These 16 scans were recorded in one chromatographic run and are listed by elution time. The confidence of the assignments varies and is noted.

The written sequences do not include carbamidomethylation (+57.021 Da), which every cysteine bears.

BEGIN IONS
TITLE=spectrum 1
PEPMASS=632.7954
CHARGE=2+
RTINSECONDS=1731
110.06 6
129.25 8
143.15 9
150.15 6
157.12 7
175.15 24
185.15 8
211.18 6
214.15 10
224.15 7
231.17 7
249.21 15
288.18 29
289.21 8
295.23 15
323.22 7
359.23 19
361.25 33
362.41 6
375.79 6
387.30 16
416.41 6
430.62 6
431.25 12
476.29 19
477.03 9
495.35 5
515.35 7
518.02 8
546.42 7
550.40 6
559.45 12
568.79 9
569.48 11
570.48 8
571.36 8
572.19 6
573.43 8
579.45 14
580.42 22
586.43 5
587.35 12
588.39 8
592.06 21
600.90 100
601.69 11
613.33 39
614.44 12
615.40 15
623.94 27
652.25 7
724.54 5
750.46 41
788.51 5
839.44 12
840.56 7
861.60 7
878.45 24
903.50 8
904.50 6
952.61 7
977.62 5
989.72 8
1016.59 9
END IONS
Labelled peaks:
  750.46 y6
  613.33 y5
  361.25 y3
  288.18 b3
  623.94 prec-H2O²⁺
  175.15 y1
  878.45 y7
  359.23 a4
  476.29 y4
  387.30 b4
  614.44 y5 isotope
  1016.59 y9-H2O
  518.02 y9²⁺
  157.12 y1-H2O
  652.25 b6
  231.17 b2
  515.35 b5
  110.06 imm H
  375.79 y6²⁺
  362.41 y3 isotope
  977.62 y8
Putative IDs: {"[Delta:H(2)C(2)]-M[Oxidation]GGVQHHDSVR": 0.85}
Mods: an acetaldehyde adduct on the N-terminus and oxidation on M1; Error: -1.3 ppm; Bond coverage: 8 of 10; Order not fixed by the main ion series: M1-G2, S9-V10

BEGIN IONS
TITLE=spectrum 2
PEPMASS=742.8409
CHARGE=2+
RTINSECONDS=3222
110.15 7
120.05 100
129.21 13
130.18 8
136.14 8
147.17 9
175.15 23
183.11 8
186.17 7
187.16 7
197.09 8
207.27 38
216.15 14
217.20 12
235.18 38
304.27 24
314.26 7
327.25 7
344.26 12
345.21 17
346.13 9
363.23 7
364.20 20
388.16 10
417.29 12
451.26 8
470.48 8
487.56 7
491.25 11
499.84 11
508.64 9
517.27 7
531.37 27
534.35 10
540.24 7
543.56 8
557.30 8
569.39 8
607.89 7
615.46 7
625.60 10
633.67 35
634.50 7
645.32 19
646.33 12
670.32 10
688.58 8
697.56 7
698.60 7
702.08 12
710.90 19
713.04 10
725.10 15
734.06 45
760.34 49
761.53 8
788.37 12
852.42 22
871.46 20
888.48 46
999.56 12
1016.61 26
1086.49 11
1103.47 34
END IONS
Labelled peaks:
  760.34 y6
  888.48 y7
  734.06 prec-H2O²⁺
  235.18 b2
  207.27 a2
  1103.47 y9
  531.37 y4
  1016.61 y8
  304.27 y2
  175.15 y1
  364.20 b3-H2O
  871.46 y7-NH3
  646.33 y5
  417.29 y3
  1086.49 y9-NH3
  761.53 y6 isotope
  451.26 b4-H2O
  569.39 a5
Putative IDs: {"FSFSQQNN[Deamidated]NIER": 0.55, "FSFSQQN[Deamidated]NNIER": 0.35}
The peaks do not settle the modification site.

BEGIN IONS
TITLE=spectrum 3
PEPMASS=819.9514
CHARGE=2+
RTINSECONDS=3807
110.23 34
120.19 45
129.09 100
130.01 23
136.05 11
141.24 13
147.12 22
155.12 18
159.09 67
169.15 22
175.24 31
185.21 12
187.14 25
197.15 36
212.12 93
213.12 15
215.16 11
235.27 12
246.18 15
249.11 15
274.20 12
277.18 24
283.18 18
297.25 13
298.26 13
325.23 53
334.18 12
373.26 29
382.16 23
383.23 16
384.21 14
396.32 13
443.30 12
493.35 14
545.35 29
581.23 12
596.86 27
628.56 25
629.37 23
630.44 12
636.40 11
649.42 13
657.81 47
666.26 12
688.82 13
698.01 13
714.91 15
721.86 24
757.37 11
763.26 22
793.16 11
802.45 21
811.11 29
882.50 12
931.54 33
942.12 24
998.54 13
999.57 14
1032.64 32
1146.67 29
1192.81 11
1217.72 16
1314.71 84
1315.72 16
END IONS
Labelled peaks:
  1314.71 y12
  325.23 b3
  657.81 y12²⁺
  197.15 b2
  931.54 y8
  1032.64 y9
  175.24 y1
  1146.67 y10
  545.35 y5
  811.11 prec-H2O²⁺
  373.26 y3
  721.86 y13²⁺
  169.15 a2
  1217.72 y11
  1315.72 y12 isotope
  493.35 b5
  297.25 a3
  274.20 y2
Putative IDs: {"[Delta:H(2)C(2)]-LGKPANTICIGDVVR": 0.80}

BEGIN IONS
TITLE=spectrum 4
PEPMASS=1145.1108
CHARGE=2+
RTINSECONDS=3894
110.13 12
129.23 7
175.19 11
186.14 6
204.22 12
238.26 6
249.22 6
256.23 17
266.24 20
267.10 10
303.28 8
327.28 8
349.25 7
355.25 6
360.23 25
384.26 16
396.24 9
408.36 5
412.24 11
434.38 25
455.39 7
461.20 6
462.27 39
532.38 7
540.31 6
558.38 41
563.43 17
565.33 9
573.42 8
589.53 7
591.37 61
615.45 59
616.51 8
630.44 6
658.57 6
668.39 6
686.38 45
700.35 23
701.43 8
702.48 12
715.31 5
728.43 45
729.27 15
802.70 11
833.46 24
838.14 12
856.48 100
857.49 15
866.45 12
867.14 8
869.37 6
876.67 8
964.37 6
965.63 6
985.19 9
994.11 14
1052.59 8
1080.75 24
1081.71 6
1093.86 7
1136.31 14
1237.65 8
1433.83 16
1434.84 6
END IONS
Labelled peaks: none made
Putative IDs: unidentified

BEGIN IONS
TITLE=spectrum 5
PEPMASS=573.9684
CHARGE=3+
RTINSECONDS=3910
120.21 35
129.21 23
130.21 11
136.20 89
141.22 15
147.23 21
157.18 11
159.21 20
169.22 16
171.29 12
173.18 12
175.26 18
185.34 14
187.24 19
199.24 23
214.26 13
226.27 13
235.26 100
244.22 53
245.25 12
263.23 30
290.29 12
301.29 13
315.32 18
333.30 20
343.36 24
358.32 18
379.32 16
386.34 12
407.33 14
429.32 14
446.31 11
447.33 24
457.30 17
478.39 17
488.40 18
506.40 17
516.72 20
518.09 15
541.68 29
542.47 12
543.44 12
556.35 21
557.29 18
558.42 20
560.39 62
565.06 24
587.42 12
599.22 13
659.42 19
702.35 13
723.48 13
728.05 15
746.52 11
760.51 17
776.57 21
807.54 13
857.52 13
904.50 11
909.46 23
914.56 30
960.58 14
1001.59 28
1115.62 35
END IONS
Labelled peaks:
  235.26 a2
  136.20 imm Y
  560.39 y5
  1115.62 y11
  914.56 y9
  263.23 b2
  1001.59 y10
  447.33 y4
  129.21 y1-H2O
  147.23 y1
  558.42 y11²⁺
  333.30 y3
  659.42 y6
  506.40 b5
  760.51 y7
  407.33 b4
  429.32 y8²⁺ or y4-H2O
  960.58 b10
  857.52 y8
  587.42 b6-H2O
Putative IDs: {"VYSGVVNSGD[Dehydrated]TVLNSVK": 0.80, "VYSGVVNSGDT[Dehydrated]VLNSVK": 0.05}
The peaks do not settle the modification site.

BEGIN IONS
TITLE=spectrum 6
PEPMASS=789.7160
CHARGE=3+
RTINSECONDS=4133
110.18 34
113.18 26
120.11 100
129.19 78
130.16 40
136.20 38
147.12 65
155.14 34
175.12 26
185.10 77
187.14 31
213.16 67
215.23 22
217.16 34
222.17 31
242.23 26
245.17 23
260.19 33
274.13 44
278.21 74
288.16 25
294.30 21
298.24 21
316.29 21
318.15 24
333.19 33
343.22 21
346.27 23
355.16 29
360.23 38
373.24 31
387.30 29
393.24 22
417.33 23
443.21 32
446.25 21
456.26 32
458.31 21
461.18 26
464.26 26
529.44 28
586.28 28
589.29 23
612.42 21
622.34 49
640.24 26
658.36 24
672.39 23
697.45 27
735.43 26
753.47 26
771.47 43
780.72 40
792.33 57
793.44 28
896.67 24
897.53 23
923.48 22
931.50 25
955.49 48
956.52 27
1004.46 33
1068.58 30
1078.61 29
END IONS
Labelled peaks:
  120.11 imm F
  129.19 y1-H2O
  185.10 a2
  278.21 y2
  213.16 b2
  147.12 y1
  792.33 y8
  622.34 y6
  955.49 y9
  360.23 b3
  136.20 imm Y
  110.18 imm H
  1004.46 y18²⁺
  260.19 y2-H2O
  443.21 b4-H2O
  1068.58 y10
  793.44 y8 isotope
  956.52 y9 isotope
  697.45 b12-H2O²⁺ or b19³⁺
  461.18 b4
  464.26 y4
  735.43 y7
  393.24 y3
  923.48 b8-H2O
  446.25 y4-H2O
Putative IDs: {"DPFTLTEHDNKLYGLGTADMK at M+1": 0.98}
Mods: none; Bond coverage: 12 of 20; Order not fixed by the main ion series: D1-P2, L5-K11, G16-T17

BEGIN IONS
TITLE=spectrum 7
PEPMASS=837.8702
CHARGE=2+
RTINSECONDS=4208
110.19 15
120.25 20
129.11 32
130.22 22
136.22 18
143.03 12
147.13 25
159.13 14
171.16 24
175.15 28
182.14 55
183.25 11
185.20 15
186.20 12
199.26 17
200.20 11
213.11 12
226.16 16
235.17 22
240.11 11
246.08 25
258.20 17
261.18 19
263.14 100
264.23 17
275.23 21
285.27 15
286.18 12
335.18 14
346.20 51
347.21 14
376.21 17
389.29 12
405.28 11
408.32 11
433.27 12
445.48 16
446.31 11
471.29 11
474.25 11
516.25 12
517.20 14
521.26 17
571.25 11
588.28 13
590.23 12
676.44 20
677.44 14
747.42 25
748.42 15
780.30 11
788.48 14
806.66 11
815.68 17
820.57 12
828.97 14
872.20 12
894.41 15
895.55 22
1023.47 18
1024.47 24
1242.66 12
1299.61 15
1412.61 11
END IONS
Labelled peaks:
  263.14 b2
  346.20 y4
  129.11 y1-H2O
  147.13 y1
  747.42 y8
  235.17 a2
  275.23 y3
  676.44 y7
  120.25 imm F
  1023.47 y10
  376.21 b3
  258.20 y3-NH3
  748.42 y8 isotope
  894.41 y9
  433.27 b4
  516.25 y6
  780.30 b7
  405.28 a4
Putative IDs: {"DM[Oxidation]LGSMEFACAVAGAK at M+1": 0.99}
Mods: oxidation on M2; Bond coverage: 11 of 15; Order not fixed by the main ion series: D1-M2, S5-M6, A11-V12, G14-A15

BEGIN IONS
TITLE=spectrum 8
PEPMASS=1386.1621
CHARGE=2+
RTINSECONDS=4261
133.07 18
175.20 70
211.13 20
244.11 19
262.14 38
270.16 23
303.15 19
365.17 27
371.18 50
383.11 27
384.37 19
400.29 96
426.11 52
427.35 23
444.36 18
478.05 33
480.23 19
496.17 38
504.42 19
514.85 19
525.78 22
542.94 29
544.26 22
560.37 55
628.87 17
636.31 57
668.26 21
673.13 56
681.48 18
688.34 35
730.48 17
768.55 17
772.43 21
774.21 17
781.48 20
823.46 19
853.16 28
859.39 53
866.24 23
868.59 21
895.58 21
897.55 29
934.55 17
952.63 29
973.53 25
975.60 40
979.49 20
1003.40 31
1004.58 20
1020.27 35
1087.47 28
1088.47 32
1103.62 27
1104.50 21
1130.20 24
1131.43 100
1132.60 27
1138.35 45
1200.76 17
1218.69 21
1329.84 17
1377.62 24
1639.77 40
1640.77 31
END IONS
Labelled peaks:
  1131.43 b9
  400.29 y3
  175.20 y1
  673.13 y5
  560.37 y4
  859.39 y7
  1138.35 y19²⁺
  1639.77 y14
  496.17 b4
  688.34 b6-H2O
  478.05 b4-H2O
  1640.77 y14 isotope
  1003.40 b8
  1087.47 y9
  383.11 y3-NH3
  1132.60 b9 isotope
  973.53 y8
  1377.62 prec-NH3²⁺
  866.24 b7
  772.43 y6
  1004.58 b8 isotope
  303.15 y2
  1200.76 y10
Putative IDs: {"SFTCPLCHQPLTQINNSVICPQR at M+1": 0.95}
Mods: only the fixed ones; Bond coverage: 14 of 22; Order not fixed by the main ion series: S1-C4, P5-C7, P10-Q13

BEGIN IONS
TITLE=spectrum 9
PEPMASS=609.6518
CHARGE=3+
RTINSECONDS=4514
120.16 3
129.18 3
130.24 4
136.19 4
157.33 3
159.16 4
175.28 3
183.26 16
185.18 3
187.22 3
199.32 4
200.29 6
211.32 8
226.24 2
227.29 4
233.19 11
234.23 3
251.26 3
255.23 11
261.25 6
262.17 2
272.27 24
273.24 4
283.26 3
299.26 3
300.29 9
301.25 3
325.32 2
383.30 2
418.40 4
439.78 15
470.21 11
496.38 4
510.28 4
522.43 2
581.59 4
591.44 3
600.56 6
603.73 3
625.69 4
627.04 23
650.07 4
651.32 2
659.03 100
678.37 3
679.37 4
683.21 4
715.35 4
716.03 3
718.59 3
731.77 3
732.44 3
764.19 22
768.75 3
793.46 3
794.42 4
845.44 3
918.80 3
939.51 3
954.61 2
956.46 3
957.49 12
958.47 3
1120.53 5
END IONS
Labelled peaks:
  659.03 y12²⁺
  272.27 a2
  764.19 y14²⁺
  439.78 y12³⁺
  300.29 b2
  136.19 imm Y
  510.28 b4
  715.35 y13²⁺
  175.28 y1
  845.44 y7
  522.43 y4
  651.32 y5
Putative IDs: {"WLPLPGGLM[Oxidation]GHEYLAR at M+1": 0.99}
Mods: oxidation on M9; Bond coverage: 7 of 15; Order not fixed by the main ion series: W1-L2, P5-M9, G10-H11, Y13-A15

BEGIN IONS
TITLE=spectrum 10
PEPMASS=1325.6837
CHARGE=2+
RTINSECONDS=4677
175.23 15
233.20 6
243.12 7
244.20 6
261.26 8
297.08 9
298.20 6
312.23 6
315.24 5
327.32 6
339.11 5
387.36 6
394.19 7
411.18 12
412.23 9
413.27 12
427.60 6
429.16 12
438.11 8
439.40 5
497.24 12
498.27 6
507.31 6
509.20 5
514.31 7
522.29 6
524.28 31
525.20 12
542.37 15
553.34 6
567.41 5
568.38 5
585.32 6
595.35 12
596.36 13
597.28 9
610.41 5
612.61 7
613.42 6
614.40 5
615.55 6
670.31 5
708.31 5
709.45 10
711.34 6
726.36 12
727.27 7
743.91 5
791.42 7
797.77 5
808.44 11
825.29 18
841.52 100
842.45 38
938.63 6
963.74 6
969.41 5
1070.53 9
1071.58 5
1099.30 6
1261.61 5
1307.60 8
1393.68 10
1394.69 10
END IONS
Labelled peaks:
  841.52 y7
  842.45 y7 isotope
  524.28 y4
  825.29 b8
  542.37 b5
  175.23 y1
  596.36 b6-NH3
  429.16 b4
  726.36 b7
  595.35 b6-H2O
  411.18 b4-H2O
  808.44 b8-NH3
  1394.69 y12 isotope
  709.45 b7-NH3
  1393.68 y12
  297.08 b3-H2O
  1070.53 y9
  727.27 b7 isotope
  514.31 a5
  507.31 y4-NH3
  585.32 a6
  387.36 y3
  1071.58 y9 isotope
  708.31 b7-H2O
  670.31 y5-NH3
  315.24 b3
Putative IDs: {"EGQNIALVSDAGTPLINDPGYHLVR at M+1": 0.98}
Mods: none; Bond coverage: 11 of 24; Order not fixed by the main ion series: E1-Q3, A6-L7, S9-T13, P14-I16, N17-D18, P19-Y21, L23-V24

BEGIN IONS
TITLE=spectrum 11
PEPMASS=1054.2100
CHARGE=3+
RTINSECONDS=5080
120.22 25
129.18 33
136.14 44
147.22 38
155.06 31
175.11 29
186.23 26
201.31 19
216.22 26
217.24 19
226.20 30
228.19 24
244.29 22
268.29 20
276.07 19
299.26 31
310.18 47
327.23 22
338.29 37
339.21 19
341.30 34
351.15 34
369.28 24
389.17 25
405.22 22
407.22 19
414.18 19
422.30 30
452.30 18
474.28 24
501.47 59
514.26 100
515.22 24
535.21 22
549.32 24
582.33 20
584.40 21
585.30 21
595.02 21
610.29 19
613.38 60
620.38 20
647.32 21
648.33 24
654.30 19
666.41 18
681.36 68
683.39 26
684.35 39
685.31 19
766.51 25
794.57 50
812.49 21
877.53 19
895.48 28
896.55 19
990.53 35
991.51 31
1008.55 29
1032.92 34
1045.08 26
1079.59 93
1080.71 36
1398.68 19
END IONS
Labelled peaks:
  514.26 y4
  1079.59 b10
  681.36 b6
  613.38 y5
  794.57 b7 or y7-H2O
  310.18 y2
  136.14 imm Y
  684.35 y6
  147.22 y1
  1080.71 b10 isotope
  990.53 b9-H2O
  341.30 b6²⁺
  129.18 y1-H2O
  1008.55 b9
  895.48 b8
  120.22 imm F
  515.22 y4 isotope
  812.49 y7
  582.33 a5
  896.55 b8 isotope
  610.29 b5
  877.53 b8-H2O
  685.31 y6 isotope
  1398.68 y12
  666.41 y6-H2O
Putative IDs: {"MLVEHALTLAPGLTTNVNEQNTQAVGFYK at M+1": 0.90}
Mods: none; Bond coverage: 12 of 28; Order not fixed by the main ion series: M1-H5, L7-T8, P11-V17, N18-T22, G26-F27

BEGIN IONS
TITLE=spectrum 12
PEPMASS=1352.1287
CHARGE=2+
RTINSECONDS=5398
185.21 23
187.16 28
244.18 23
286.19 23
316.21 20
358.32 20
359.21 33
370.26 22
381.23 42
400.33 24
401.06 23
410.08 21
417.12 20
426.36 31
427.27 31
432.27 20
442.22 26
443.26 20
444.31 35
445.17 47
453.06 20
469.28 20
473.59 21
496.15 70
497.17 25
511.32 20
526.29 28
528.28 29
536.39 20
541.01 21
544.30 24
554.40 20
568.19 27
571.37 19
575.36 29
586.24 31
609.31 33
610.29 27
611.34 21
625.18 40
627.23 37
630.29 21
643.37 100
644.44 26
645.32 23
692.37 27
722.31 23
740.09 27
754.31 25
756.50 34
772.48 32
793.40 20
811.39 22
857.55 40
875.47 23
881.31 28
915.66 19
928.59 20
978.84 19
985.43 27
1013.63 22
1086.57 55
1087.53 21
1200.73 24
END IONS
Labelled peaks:
  643.37 y5
  496.15 y4
  1086.57 y9
  381.23 y3
  857.55 y7
  444.31 a5
  756.50 y6
  359.21 b4
  586.24 b6
  187.16 b2
  985.43 y8
  568.19 b6-H2O
  644.44 y5 isotope
  497.17 y4 isotope
Putative IDs: {"DAN[Deamidated]GINSNETSASLQLTQTLFDM[Oxidation]SK at M+1": 0.45, "DANGIN[Deamidated]SNETSASLQLTQTLFDM[Oxidation]SK at M+1": 0.30}

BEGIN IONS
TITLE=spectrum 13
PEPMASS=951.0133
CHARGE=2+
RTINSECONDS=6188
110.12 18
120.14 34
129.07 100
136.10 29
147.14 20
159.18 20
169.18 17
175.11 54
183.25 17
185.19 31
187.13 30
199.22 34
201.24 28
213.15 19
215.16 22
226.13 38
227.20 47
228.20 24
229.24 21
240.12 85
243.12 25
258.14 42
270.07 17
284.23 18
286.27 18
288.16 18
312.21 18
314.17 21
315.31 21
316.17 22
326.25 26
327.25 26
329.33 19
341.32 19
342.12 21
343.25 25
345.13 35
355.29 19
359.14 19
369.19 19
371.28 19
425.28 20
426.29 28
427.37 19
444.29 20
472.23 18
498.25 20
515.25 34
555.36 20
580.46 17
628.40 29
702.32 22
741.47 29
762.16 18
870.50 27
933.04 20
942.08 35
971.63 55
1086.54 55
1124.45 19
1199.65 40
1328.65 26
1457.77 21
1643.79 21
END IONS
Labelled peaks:
  240.12 b2-H2O
  971.63 y8
  1086.54 y9
  175.11 y1
  258.14 b2
  1199.65 y10
  345.13 b3
  942.08 prec-H2O²⁺
  515.25 y4
  628.40 y5
  741.47 y6
  426.29 b4-H2O
  870.50 y7
  1328.65 y11
  702.32 b6
  1457.77 y12
  1643.79 y14
  555.36 b5-H2O
  444.29 b4
  498.25 y4-NH3
  288.16 y2
  270.07 y2-H2O
Putative IDs: {"EKSVEELN[Deamidated]TELLNLLR": 0.99}
Mods: deamidation on N8; Error: -1.7 ppm; Bond coverage: 13 of 15; Order not fixed by the main ion series: E1-K2, N13-L14

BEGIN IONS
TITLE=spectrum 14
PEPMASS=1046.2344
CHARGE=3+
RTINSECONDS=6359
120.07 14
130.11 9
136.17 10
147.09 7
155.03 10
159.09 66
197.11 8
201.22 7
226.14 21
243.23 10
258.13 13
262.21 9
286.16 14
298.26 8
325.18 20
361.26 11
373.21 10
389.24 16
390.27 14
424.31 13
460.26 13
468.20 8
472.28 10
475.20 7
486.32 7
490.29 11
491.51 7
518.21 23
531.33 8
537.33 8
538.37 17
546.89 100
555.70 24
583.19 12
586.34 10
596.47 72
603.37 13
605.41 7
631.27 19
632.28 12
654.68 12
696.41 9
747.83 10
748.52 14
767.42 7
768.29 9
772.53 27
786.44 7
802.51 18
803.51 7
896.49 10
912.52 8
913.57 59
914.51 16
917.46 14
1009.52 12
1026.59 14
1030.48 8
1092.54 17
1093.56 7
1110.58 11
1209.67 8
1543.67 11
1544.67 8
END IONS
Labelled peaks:
  546.89 b10-H2O²⁺
  596.47 b11-H2O²⁺
  159.09 imm W
  913.57 y9
  772.53 y15²⁺
  555.70 b10²⁺
  325.18 b3
  1092.54 b10-H2O
  914.51 y9 isotope
  1026.59 y10
  424.31 b4
  1009.52 b9
  1543.67 y15
  1110.58 b10
  896.49 b8
  747.83 b13²⁺
  136.17 imm Y
  130.11 y1-NH3
  1544.67 y15 isotope
  1209.67 b11
  531.33 y5
  197.11 b2
  605.41 b11²⁺
  201.22 y2-NH3
  147.09 y1
Putative IDs: {"[Delta:H(2)C(2)]-IGQVKDDNITVVWVPGAYELPLATEALAK": 0.85}
Mods: an acetaldehyde adduct on the N-terminus; Error: -1.3 ppm; Bond coverage: 13 of 28; Order not fixed by the main ion series: I1-G2, K5-N8, V12-W13, P15-E19, P21-T24, E25-A28

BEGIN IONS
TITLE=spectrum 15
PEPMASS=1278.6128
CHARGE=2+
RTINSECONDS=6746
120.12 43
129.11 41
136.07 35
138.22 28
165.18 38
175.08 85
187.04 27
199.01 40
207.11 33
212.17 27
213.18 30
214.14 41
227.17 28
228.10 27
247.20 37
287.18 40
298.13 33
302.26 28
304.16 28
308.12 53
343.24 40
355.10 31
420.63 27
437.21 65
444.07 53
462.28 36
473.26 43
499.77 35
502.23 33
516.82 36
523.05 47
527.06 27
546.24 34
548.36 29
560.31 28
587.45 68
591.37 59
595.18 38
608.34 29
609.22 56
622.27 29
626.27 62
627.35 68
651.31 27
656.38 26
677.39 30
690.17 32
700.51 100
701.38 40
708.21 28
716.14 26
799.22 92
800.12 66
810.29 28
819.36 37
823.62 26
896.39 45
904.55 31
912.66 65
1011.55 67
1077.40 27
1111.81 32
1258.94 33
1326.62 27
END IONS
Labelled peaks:
  700.51 y6
  175.08 y1
  587.45 y5
  1011.55 y9
  912.66 y8
  437.21 b3
  609.22 b5
  308.12 b2
  473.26 y4
  701.38 y6 isotope
  819.36 b7-H2O
  136.07 imm Y
  690.17 b6-H2O
  708.21 b6
  1326.62 b11-H2O
Putative IDs: {"FCEGDVEYDDNTVVIVLNLGQR at M+1": 0.95}
Mods: only the fixed ones; Bond coverage: 10 of 21; Order not fixed by the main ion series: F1-C2, G4-D5, E7-V13, I15-V16, L19-Q21

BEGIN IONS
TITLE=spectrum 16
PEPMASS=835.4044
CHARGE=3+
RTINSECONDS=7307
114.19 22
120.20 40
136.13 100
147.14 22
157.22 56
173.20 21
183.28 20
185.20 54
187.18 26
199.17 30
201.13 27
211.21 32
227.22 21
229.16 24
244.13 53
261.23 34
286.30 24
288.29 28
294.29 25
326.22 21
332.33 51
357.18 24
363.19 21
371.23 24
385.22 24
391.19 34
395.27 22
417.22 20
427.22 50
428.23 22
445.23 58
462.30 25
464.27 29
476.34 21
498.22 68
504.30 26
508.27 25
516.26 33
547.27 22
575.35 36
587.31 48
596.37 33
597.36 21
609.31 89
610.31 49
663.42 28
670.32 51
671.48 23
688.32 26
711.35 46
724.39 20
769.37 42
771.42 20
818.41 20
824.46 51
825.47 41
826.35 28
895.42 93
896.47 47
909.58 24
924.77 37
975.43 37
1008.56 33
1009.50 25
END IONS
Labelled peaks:
  136.13 imm Y
  895.42 y8
  498.22 b5-H2O
  445.23 b4
  670.32 b7-H2O
  824.46 y7
  427.22 b4-H2O
  587.31 b6
  896.47 y8 isotope
  711.35 y6
  769.37 b8-H2O
  120.20 imm F
  1008.56 y9
  516.26 b5
  596.37 y5
  464.27 y4-H2O
  663.42 y12²⁺
  201.13 a2
  688.32 b7
  1009.50 y9 isotope
  294.29 y2
  229.16 b2
  671.48 b7-H2O isotope
  114.19 a1
  395.27 y3
  147.14 y1
  326.22 b3-H2O
  771.42 y14-H2O²⁺
  417.22 a4
Putative IDs: {"[Acetyl]-VSDTAATVTGYADTTIALDNSTFK": 0.90}
Mods: acetylation on the N-terminus; Error: -2.1 ppm; Bond coverage: 14 of 23; Order not fixed by the main ion series: V1-S2, D3-T4, V8-A12, D13-T15, N20-S21

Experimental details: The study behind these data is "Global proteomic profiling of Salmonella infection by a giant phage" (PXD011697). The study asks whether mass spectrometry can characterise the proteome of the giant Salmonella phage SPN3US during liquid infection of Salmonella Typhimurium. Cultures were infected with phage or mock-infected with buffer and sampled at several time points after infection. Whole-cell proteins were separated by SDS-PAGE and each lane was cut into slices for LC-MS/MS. The peptides result from digestion with trypsin. Recorded on Orbitrap Fusion Lumos. Low-resolution MS/MS; allow 0.5 m/z on fragment masses.